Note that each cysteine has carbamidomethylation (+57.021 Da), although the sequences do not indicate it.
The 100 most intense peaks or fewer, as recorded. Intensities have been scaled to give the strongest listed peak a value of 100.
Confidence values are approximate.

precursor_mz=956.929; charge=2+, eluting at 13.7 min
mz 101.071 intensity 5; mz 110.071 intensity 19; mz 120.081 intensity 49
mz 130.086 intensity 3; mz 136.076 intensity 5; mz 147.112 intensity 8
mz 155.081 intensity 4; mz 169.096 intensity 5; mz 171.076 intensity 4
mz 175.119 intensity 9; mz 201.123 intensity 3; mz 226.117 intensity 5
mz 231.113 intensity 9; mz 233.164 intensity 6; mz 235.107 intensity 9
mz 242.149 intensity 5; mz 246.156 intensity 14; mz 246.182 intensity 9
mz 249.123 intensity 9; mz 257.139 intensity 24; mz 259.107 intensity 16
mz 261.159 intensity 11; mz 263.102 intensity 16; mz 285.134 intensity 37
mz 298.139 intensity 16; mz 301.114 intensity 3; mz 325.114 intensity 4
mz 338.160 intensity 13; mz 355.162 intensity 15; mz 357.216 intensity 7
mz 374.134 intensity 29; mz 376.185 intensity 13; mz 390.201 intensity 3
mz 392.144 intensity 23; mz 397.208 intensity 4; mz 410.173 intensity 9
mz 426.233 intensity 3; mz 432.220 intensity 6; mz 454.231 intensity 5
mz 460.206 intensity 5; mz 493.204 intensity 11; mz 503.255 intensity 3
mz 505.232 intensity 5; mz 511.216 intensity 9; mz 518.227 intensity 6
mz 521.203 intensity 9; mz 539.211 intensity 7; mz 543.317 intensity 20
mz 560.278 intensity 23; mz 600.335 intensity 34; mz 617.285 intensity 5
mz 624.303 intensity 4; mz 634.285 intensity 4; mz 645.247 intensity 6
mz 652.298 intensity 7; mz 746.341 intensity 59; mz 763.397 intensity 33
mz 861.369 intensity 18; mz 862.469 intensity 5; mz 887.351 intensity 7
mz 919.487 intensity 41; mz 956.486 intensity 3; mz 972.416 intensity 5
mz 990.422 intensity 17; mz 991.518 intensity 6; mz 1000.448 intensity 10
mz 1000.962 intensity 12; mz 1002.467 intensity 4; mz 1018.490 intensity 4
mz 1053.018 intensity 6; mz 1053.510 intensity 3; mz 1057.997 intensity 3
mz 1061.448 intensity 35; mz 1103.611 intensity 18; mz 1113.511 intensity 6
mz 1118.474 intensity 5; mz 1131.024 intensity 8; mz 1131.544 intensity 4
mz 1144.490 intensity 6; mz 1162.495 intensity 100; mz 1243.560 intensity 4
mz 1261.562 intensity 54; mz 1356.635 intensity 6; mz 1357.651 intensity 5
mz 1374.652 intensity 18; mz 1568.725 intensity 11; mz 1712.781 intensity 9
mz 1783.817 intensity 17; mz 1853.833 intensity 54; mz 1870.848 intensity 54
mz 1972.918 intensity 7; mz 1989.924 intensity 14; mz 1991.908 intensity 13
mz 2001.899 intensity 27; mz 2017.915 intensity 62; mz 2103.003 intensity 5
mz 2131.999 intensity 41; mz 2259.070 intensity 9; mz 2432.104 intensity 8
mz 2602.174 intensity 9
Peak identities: 120.08 imm F, 175.12 y1+, 246.16 y2+, 249.12 a2+, 259.11 b2-H2O+, 374.13 b3-H2O+, 376.19 DFL internal, 392.14 b3+, 410.17 FDF internal, 432.22 y4+, 503.26 y5+, 511.22 a4+, 521.20 b4-H2O+, 539.21 b4+, 560.28 y6+, 624.30 a5+, 634.29 b5-H2O+, 652.30 b5+, 746.34 y8+, 861.37 y9+, 1061.45 y11+, 1144.49 y12-H2O+, 1162.50 y12+, 1243.56 y13-H2O+, 1261.56 y13+, 1356.64 y14-H2O+, 1374.65 y14+, 1783.82 y17+
Best candidate: EFDFLVTAEDGEGAGEAR (0.99)
PTMs: none; Elemental formula: C82H121N21O32; Theoretical neutral mass: 1911.8487 Da; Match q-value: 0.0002

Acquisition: The digesting enzyme was trypsin. The mass spectrometer used for acquisition was Orbitrap Fusion Lumos.